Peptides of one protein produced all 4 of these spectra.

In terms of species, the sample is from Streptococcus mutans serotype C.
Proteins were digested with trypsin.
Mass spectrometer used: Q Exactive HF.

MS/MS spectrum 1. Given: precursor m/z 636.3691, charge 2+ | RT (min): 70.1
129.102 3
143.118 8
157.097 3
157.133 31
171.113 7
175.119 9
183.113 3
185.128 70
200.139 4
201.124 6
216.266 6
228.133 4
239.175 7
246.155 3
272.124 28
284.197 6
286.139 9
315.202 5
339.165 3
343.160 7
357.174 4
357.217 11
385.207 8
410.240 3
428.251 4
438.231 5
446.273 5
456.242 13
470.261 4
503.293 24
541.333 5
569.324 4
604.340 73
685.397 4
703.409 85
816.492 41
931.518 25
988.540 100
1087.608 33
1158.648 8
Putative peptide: LAVGDIVTGTVAR
How sure: 0.99
Next best: none found
Peaks accounted for: y1 = 175.119; y2 = 246.155; y4 = 446.273; y5 = 503.293; y6 = 604.340; y7 = 703.409; y8 = 816.492; y9 = 931.518; y10 = 988.540; y11 = 1087.608; y12 = 1158.648; b2 = 185.128; b3 = 284.197; b5 = 456.242; b6 = 569.324; y7-18 = 685.397; b5-18 = 438.231; a2 = 157.133; a5 = 428.251; a6 = 541.333; internal VG-28 = 129.102; internal AV-28 = 143.118; internal VG = 157.097; internal AV = 171.113; internal VT-18 = 183.113; internal VT = 201.124; internal AVG = 228.133; internal VGD = 272.124; internal GDI = 286.139; internal AVGD = 343.160; internal VGDI = 385.207

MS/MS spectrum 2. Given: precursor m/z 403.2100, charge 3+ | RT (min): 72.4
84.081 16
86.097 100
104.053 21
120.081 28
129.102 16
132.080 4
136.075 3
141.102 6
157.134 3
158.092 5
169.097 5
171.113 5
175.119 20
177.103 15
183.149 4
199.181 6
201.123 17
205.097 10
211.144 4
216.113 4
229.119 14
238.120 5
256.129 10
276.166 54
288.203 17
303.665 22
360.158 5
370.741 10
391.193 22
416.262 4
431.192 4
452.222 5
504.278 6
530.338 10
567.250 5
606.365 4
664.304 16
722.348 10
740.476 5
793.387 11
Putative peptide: GFIPASMIDTR
How sure: 0.99
Next best: none found
Peaks accounted for: y1 = 175.119; y2 = 276.166; y3 = 391.193; y4 = 504.278; y6 = 722.348; y7 = 793.387; b2 = 205.097; y1-17 = 158.092; a2 = 177.103; internal PA-28 = 141.102; internal PA = 169.097; internal IP-28 = 183.149; internal IP = 211.144; internal PAS-18 = 238.120; internal PAS = 256.129; L/I immonium = 86.097; M immonium = 104.053; F immonium = 120.081
Further peaks fit a co-eluting peptide: DLMAIPDNYR, 3+, precursor 403.20. Ions: b2 = 229.119; b3 = 360.158; b4 = 431.192; y3 = 452.222; y4 = 567.250; y5 = 664.304

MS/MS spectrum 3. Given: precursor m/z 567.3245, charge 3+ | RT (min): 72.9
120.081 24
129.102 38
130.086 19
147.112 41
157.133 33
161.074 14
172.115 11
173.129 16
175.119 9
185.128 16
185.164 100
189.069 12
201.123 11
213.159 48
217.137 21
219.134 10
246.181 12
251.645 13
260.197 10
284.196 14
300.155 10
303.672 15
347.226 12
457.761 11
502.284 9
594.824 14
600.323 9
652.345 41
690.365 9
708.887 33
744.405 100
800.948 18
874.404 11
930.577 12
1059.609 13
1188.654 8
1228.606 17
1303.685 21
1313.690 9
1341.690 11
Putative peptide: VLAIDEEAGRVSLSLK
How sure: 0.99
Next best: none found
Peaks accounted for: y1 = 147.112; y2 = 260.197; y3 = 347.226; y9 = 930.577; y10 = 1059.609; y11 = 1188.654; y12 = 1303.685; y12^2+ = 652.345; y13^2+ = 708.887; y14^2+ = 744.405; y15^2+ = 800.948; b2 = 213.159; b3 = 284.196; y1-18 = 129.102; y1-17 = 130.086; a2 = 185.164; internal LA-28 = 157.133; internal SL-28 = 173.129; internal LA = 185.128; internal SL = 201.123; internal AID = 300.155

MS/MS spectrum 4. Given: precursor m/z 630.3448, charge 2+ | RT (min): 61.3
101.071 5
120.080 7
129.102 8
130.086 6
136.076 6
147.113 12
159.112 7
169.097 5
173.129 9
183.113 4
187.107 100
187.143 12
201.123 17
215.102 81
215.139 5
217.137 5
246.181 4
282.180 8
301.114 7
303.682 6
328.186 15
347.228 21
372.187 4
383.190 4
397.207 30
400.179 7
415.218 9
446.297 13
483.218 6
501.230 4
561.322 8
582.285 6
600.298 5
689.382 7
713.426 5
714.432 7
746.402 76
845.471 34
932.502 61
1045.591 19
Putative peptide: DVLSVGQDVTVK
How sure: 0.99
Next best: none found
Peaks accounted for: y1 = 147.113; y2 = 246.181; y3 = 347.228; y4 = 446.297; y5 = 561.322; y6 = 689.382; y7 = 746.402; y8 = 845.471; y9 = 932.502; y10 = 1045.591; b2 = 215.102; b3 = 328.186; b4 = 415.218; y1-18 = 129.102; y1-17 = 130.086; b4-18 = 397.207; a2 = 187.107; internal LS-28 = 173.129; internal LS-18 = 183.113; internal LS = 201.123; internal GQD = 301.114; internal SVGQ = 372.187; internal VGQD = 400.179; Q immonium = 101.071

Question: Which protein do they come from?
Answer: 30S ribosomal protein S1 (rpsA, A0AAX1K3H4).

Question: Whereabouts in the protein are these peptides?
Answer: GFIPASMIDTR (131-141), LAVGDIVTGTVAR (191-203), VLAIDEEAGRVSLSLK (247-262), DVLSVGQDVTVK (321-332).

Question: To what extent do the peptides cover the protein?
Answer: 52 of the 399 residues, or 13%.